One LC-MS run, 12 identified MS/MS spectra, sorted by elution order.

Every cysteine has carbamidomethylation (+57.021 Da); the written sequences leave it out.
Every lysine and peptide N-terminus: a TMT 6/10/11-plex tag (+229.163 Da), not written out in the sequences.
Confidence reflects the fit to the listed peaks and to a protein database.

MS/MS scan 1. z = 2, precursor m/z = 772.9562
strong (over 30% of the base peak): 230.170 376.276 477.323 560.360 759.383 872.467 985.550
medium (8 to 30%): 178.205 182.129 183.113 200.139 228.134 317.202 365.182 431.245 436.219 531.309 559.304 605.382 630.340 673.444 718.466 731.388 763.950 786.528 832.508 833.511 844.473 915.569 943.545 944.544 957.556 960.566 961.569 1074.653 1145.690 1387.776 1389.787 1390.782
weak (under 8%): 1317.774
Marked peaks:
230.170  cleaved tag
317.202  b1
376.276  y1
431.245  b2
531.309  a3
559.304  b3
560.360  y3
630.340  b4
673.444  y4
731.388  a5
759.383  b5
763.950  precursor-H2O^2
786.528  y5
844.473  a6
872.467  b6
915.569  y6
957.556  a7
985.550  b7
Proposed sequence: SNQAELLPSK
Confidence in the match: 99%
Alternatives: none in contention

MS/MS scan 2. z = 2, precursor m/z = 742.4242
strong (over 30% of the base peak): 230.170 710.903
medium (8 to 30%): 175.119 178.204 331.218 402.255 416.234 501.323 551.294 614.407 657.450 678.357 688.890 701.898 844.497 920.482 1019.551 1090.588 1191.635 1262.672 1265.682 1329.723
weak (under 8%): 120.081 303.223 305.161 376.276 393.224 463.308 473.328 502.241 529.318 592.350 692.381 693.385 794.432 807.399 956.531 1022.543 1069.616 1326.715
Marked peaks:
230.170  cleaved tag
376.276  y1
416.234  b2
463.308  y2
501.323  a3
529.318  b3
592.350  y3
692.381  b4
Proposed sequence: ADLYTVESK
Confidence in the match: 90%
Alternatives: none in contention

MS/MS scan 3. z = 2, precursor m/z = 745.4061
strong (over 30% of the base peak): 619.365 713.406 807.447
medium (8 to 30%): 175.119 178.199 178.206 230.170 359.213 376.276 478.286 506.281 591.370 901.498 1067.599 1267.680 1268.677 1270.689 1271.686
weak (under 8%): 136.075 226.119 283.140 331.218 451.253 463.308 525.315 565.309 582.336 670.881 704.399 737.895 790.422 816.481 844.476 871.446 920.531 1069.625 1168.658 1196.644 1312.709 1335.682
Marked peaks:
175.119  y1
230.170  cleaved tag
283.140  internal-PQG
331.218  a1
359.213  b1
478.286  a2
506.281  b2
525.315  y5-CH4SO
582.336  y6-CH4SO
591.370  a3
619.365  b3
713.406  precursor-CH4SO^2
807.447  y8-CH4SO
816.481  a5
844.476  b5
871.446  y8
901.498  b6
920.531  y9-CH4SO
1067.599  y10-CH4SO
1168.658  b9
Proposed sequence: EFLPQGPVAM[Oxidation]R
Confidence in the match: 99%
Alternatives: none in contention

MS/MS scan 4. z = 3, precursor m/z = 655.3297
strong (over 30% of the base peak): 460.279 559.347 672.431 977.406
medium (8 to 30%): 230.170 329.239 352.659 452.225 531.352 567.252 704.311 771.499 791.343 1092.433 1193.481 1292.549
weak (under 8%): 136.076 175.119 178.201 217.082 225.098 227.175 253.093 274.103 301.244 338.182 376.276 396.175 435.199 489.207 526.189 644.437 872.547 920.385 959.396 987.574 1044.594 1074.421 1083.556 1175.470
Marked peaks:
136.076  imm(Y)
175.119  y1
217.082  internal-TD
225.098  internal-SH
230.170  cleaved tag
253.093  internal-HD
274.103  internal-TDG
301.244  a1
329.239  b1
338.182  y2
352.659  y5^2
396.175  y6^2
435.199  y3-NH3
452.225  y3
460.279  b2
489.207  y8^2
531.352  a3
559.347  b3
567.252  y4
644.437  a4
672.431  b4
704.311  y5
771.499  b5
791.343  y6
872.547  b6
920.385  y7
959.396  y8-H2O
977.406  y8
987.574  b7
1044.594  b8
1074.421  y9-H2O
1092.433  y9
1175.470  y10-H2O
1193.481  y10
1292.549  y11
Proposed sequence: VMVIVTDGESHDNYR
Confidence in the match: 99%
Alternatives: none in contention

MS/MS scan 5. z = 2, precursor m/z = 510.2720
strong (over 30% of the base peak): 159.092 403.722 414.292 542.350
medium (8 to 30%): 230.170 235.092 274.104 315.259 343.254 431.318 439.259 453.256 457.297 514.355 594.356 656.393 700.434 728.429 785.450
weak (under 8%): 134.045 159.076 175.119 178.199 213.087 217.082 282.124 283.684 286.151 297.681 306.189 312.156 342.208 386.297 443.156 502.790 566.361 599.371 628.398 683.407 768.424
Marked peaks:
134.045  y1
159.076  internal-GT
159.092  imm(W)
217.082  y2-H2O
230.170  cleaved tag
235.092  y2
274.104  y3-H2O
315.259  a1
343.254  b1
386.297  a2
414.292  b2
514.355  a3
542.350  b3
700.434  a4
728.429  b4
768.424  b5-NH3
785.450  b5
Proposed sequence: IAQWGTD
Confidence in the match: 99%
Alternatives: none in contention

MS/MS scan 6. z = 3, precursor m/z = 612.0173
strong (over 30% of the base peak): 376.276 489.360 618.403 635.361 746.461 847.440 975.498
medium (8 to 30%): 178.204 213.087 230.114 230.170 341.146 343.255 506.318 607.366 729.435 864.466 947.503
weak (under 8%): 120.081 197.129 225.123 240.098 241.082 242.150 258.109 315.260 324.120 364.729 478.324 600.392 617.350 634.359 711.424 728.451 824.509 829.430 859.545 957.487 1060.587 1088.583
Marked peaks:
213.087  internal-PD
230.114  internal-QE-CO
230.170  cleaved tag
240.098  internal-QE-H2O
242.150  internal-QL
258.109  internal-QE
315.260  a1
341.146  internal-PDQ
343.255  b1
364.729  y4-H2O^2
376.276  y1
478.324  a2
489.360  y2
506.318  b2
600.392  y3-H2O
607.366  a3
617.350  b3-H2O
618.403  y3
635.361  b3
728.451  y4-H2O
729.435  y4-NH3
746.461  y4
829.430  b5-H2O
847.440  b5
859.545  y5
947.503  a6
957.487  b6-H2O
975.498  b6
1060.587  a7
1088.583  b7
Proposed sequence: LYEPDQLQELK
Confidence in the match: 99%
Alternatives: none in contention

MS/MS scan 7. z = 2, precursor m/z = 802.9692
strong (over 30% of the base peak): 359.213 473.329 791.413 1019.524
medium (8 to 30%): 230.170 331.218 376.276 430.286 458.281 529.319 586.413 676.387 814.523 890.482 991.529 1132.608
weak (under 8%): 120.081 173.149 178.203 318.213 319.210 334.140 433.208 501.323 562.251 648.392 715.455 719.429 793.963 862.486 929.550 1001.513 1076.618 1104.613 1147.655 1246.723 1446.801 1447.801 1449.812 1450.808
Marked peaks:
120.081  imm(F)
230.170  cleaved tag
331.218  a1
334.140  internal-AFD
359.213  b1
376.276  y1
430.286  a2
433.208  internal-VAFD
458.281  b2
473.329  y2
501.323  a3
529.319  b3
586.413  y3
648.392  a4
676.387  b4
715.455  y4
791.413  b5
793.963  precursor-H2O^2
814.523  y5
862.486  a6
890.482  b6
929.550  y6
991.529  a7
1001.513  b7-H2O
1019.524  b7
1076.618  y7
1104.613  a8
1132.608  b8
1147.655  y8
1246.723  y9
Proposed sequence: EVAFDVEIPK
Confidence in the match: 99%
Alternatives: none in contention

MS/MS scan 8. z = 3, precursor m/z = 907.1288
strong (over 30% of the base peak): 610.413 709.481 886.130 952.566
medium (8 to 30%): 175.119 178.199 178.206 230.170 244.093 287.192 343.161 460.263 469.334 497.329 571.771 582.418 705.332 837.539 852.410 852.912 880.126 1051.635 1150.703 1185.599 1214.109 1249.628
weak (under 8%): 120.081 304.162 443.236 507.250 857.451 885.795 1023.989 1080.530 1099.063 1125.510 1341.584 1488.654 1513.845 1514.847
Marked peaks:
120.081  imm(F)
175.119  y1
230.170  cleaved tag
244.093  internal-QD
287.192  b1
304.162  y2
343.161  internal-VQD
443.236  y3-NH3
460.263  y3
469.334  a3
497.329  b3
582.418  a4
610.413  b4
705.332  y5-NH3
709.481  b5
837.539  b6
885.795  precursor-CH4SO^3
952.566  b7
1051.635  b8
1150.703  b9
1513.845  b12
1514.847  b12 isotope
Proposed sequence: GPLLVQDVVFTDEM[Oxidation]AHFDRER
Confidence in the match: 99%
Alternatives: none in contention

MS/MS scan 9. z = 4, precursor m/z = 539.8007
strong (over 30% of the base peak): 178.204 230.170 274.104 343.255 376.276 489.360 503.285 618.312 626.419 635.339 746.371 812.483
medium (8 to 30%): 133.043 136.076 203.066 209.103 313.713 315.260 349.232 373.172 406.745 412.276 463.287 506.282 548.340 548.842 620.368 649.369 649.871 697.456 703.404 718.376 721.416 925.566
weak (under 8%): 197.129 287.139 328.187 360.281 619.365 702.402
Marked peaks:
133.043  imm(C(cam))
203.066  internal-SD
209.103  internal-AH
230.170  cleaved tag
274.104  internal-SDA
313.713  y3^2
315.260  a1
328.187  internal-VLD
343.255  b1
349.232  y4^2
373.172  internal-SDAV
376.276  y1
406.745  y5^2
463.287  y6^2
489.360  y2
503.285  b2
548.340  y8^2
548.842  y8^2 isotope
618.312  b3
626.419  y3
649.369  y10^2
649.871  y10^2 isotope
697.456  y4
718.376  a4
746.371  b4
812.483  y5
925.566  y6
Proposed sequence: ICDQISDAVLDAHLK
Confidence in the match: 99%
Alternatives: none in contention

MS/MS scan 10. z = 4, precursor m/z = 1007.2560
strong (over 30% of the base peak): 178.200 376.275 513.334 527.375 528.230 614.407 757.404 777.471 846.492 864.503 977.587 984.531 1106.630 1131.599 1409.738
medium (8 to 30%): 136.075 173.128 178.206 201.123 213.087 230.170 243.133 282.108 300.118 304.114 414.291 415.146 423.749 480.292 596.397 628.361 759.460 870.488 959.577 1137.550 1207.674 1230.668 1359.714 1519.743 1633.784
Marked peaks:
136.075  imm(Y)
173.128  internal-LS-CO
201.123  internal-LS
213.087  internal-PD
230.170  cleaved tag
243.133  internal-IE
282.108  internal-PDS-H2O
300.118  internal-PDS
304.114  internal-TSD
376.275  y1
414.291  b2
513.334  y2
527.375  b3
528.230  internal-PDSID
596.397  b4-H2O
614.407  b4
628.361  y3
757.404  y4
759.460  b5-H2O
777.471  b5
846.492  b6-H2O
864.503  b6
870.488  y5
959.577  b7-H2O
977.587  b7
984.531  y6
1106.630  b8
1131.599  y7
1137.550  y17^2
1207.674  b9
1230.668  y8
1359.714  y9
1409.738  b11
1519.743  y10
1633.784  y11
Proposed sequence: ALLSYSIETSDLETPDSIDINCEVFNIEDHK
Confidence in the match: 99%
Alternatives: none in contention

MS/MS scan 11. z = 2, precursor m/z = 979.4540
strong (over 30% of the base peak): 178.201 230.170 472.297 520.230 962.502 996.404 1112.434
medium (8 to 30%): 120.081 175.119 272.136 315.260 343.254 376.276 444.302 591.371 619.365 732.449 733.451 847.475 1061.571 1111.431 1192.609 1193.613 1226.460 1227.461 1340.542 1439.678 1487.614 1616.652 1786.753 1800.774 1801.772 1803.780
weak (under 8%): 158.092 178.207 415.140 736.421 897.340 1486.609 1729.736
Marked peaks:
120.081  imm(F)
158.092  y1-NH3
175.119  y1
230.170  cleaved tag
272.136  y2-NH3
315.260  a1
343.254  b1
444.302  a2
472.297  b2
520.230  y4
591.371  a3
619.365  b3
732.449  b4
847.475  b5
897.340  y7
962.502  b6
996.404  y8
1061.571  b7
1111.431  y9
1112.434  y9 isotope
1192.609  b8
1226.460  y10
1227.461  y10 isotope
1486.609  y12
Proposed sequence: IEFLDDVMMDACNR
Confidence in the match: 99%
Alternatives: none in contention

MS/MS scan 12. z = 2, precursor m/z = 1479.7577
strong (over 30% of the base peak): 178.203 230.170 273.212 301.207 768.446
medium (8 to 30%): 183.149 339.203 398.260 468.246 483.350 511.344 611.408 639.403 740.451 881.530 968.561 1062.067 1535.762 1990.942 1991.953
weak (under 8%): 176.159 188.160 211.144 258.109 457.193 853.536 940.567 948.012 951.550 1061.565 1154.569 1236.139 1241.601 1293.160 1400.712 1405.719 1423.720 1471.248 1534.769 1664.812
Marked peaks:
183.149  internal-PL-CO
211.144  internal-PL
230.170  cleaved tag
258.109  internal-QE
273.212  a1
301.207  b1
339.203  internal-PLQ
398.260  b2
457.193  internal-PTEE
468.246  internal-PLQE
483.350  a3
511.344  b3
611.408  a4
639.403  b4
740.451  a5
768.446  b5
853.536  a6
881.530  b6
940.567  a7
968.561  b7
1061.565  b17^2
1405.719  y12
1471.248  precursor-NH3^2
1534.769  y13
1535.762  y13 isotope
1990.942  y17
1991.953  y17 isotope
Proposed sequence: APLQELSPTEEEALRLDFSNNGWL
Confidence in the match: 90%
Alternatives: none in contention

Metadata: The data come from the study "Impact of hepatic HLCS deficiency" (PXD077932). This sample is of Mus musculus origin. Experimental condition: run type: fraction series; material: liver; genotype: Hlcs floxed; time: 24 h fasted; tmt mix: eGFP-injected control and iCre-injected Hlcs liver knockout; fraction: 2. The proteins underwent trypsin digestion. Fragmentation by HCD; spectra measured on Orbitrap Fusion Lumos.